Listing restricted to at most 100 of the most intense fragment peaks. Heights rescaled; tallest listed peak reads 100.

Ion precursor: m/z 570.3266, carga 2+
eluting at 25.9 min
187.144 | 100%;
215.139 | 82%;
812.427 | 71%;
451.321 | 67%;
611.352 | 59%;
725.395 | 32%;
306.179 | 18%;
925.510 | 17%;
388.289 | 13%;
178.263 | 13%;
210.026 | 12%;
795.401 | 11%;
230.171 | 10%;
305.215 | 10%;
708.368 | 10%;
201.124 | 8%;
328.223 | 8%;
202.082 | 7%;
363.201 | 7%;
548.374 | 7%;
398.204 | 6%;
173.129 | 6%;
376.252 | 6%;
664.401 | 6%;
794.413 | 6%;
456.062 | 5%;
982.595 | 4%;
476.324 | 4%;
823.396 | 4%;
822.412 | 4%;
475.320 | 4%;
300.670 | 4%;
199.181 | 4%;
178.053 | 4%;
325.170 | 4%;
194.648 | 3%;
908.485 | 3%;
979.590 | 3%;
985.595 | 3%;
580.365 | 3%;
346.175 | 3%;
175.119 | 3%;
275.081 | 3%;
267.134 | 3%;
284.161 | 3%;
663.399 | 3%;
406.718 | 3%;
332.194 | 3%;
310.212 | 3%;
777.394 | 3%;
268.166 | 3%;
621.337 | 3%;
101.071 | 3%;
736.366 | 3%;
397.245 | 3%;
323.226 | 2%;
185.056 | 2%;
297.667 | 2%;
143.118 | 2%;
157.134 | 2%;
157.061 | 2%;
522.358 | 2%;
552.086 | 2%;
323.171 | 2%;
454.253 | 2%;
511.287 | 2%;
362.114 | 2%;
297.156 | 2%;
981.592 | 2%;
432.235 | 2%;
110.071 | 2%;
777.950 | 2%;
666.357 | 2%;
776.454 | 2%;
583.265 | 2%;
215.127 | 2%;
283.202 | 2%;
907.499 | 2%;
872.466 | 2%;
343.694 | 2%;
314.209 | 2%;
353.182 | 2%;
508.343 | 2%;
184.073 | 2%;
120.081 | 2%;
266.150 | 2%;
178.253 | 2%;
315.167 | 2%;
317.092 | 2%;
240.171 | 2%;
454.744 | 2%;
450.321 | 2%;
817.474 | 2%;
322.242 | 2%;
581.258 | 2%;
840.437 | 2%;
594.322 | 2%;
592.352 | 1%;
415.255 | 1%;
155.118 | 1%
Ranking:
1. TLLSNC[Carbamidomethyl]K[TMTpro], probability 98%
Elemental formula: C42[13C]7H87N11[15N]2O15S; Monoisotopic mass: 1138.6341 Da; Error: +4.0 ppm; Explained intensity: 69%; Backbone bonds with an ion: 5 of 6; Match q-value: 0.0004; Protein: Leucine-rich PPR motif-containing protein, mitochondrial (Lrpprc, Q6PB66); Species: Mus musculus; Measured neutral mass: 1138.639 Da; Order not fixed by the main ion series: T1-L2
Fragment annotation:
* 173.129 = int LS-CO
* 184.073 = int SN-H2O
* 187.144 = a(2)
* 201.124 = int LS
* 202.082 = int SN
* 215.139 = b(2)
* 275.081 = int NC[Carbamidomethyl]
* 297.156 = int LSN-H2O
* 305.215 = tag ion
* 310.212 = b(3)-H2O
* 314.209 = int LLS
* 315.167 = int LSN
* 328.223 = b(3)
* 362.114 = int SNC[Carbamidomethyl]
* 397.245 = b(4)-H2O
* 398.204 = y(4)-NH3^2
* 406.718 = y(4)^2
* 415.255 = b(4)
* 451.321 = y(1)
* 454.253 = y(5)-H2O^2
* 454.744 = y(5)-NH3^2
* 511.287 = b(5)-H2O
* 594.322 = y(2)-NH3
* 611.352 = y(2)
* 708.368 = y(3)-NH3
* 725.395 = y(3)
* 794.413 = y(4)-H2O
* 795.401 = y(4)-NH3
* 812.427 = y(4)
* 907.499 = y(5)-H2O
* 908.485 = y(5)-NH3
* 925.510 = y(5)

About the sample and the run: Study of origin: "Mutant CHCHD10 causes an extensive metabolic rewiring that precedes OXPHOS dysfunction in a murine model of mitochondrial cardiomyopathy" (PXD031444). organism=Mus musculus. Recorded for this sample: material: heart. The proteins underwent trypsin digestion. Peptides were fragmented with HCD and the spectra were recorded on Orbitrap Fusion Lumos.